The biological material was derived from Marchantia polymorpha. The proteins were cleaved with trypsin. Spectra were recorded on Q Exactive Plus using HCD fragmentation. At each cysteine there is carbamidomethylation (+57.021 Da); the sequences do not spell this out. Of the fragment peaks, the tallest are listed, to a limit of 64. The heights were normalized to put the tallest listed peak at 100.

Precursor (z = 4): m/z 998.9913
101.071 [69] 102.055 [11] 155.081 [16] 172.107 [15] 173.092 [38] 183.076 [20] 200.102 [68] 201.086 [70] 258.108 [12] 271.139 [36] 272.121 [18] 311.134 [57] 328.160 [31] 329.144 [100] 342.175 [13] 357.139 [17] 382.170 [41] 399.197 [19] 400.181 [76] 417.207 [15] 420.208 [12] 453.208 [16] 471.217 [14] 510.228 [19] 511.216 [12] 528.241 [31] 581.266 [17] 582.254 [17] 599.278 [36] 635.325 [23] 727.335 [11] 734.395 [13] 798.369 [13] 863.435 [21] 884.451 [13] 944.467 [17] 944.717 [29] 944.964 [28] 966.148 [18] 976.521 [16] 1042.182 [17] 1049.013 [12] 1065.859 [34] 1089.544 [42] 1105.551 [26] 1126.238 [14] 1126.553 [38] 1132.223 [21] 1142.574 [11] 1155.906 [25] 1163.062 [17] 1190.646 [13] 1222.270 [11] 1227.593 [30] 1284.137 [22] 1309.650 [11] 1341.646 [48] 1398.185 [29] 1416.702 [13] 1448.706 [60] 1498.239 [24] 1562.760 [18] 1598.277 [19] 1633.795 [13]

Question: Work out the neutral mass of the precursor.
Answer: The neutral mass is 3991.936 Da, from (m/z − 1.00728) × 4.

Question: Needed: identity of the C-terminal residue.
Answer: Lysine, symbol K.

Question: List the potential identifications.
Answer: AEQAQAQAAEVTLDIEDLEAEKRPEDLM(ox)LSYVSGEK
Conf.: very high, 98%

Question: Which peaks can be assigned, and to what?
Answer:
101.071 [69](immonium Q) 102.055 [11](immonium E) 155.081 [16](?) 172.107 [15](QA-CO internal) 173.092 [38](a_2) 183.076 [20](b_2-H2O) 200.102 [68](QA internal) 201.086 [70](b_2) 258.108 [12](EQ internal) 271.139 [36](AQA internal) 272.121 [18](AAE internal) 311.134 [57](b_3-H2O) 328.160 [31](QAQ internal) 329.144 [100](b_3) 342.175 [13](AQAA internal) 357.139 [17](?) 382.170 [41](b_4-H2O) 399.197 [19](QAQA internal) 400.181 [76](b_4) 417.207 [15](?) 420.208 [12](y_4) 453.208 [16](?) 471.217 [14](?) 510.228 [19](b_5-H2O) 511.216 [12](b_5-NH3) 528.241 [31](b_5) 581.266 [17](b_6-H2O) 582.254 [17](b_6-NH3) 599.278 [36](b_6) 635.325 [23](?) 727.335 [11](b_7) 734.395 [13](?) 798.369 [13](b_8) 863.435 [21](?) 884.451 [13](y_15²⁺) 944.467 [17](?) 944.717 [29](?) 944.964 [28](?) 966.148 [18](y_25³⁺) 976.521 [16](?) 1042.182 [17](y_27³⁺) 1049.013 [12](y_18²⁺) 1065.859 [34](y_28³⁺) 1089.544 [42](y_29³⁺) 1105.551 [26](y_19²⁺) 1126.238 [14](?) 1126.553 [38](?) 1132.223 [21](y_30³⁺) 1142.574 [11](y_10) 1155.906 [25](y_31³⁺) 1163.062 [17](y_20²⁺) 1190.646 [13](?) 1222.270 [11](y_33³⁺) 1227.593 [30](y_21²⁺) 1284.137 [22](y_22²⁺) 1309.650 [11](y_23-CH4SO²⁺) 1341.646 [48](y_23²⁺) 1398.185 [29](y_24²⁺) 1416.702 [13](y_25-CH4SO²⁺) 1448.706 [60](y_25²⁺) 1498.239 [24](y_26²⁺) 1562.760 [18](y_27²⁺) 1598.277 [19](y_28²⁺) 1633.795 [13](y_29²⁺)

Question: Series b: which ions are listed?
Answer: b2, b3, b4, b5, b6, b7 and b8.

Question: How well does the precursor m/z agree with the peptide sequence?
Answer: We calculate m/z 998.9875, so the error is +3.8 ppm.

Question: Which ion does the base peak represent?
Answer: m/z 329.144: b_3, the first 3 residues (AEQ), charge 1+.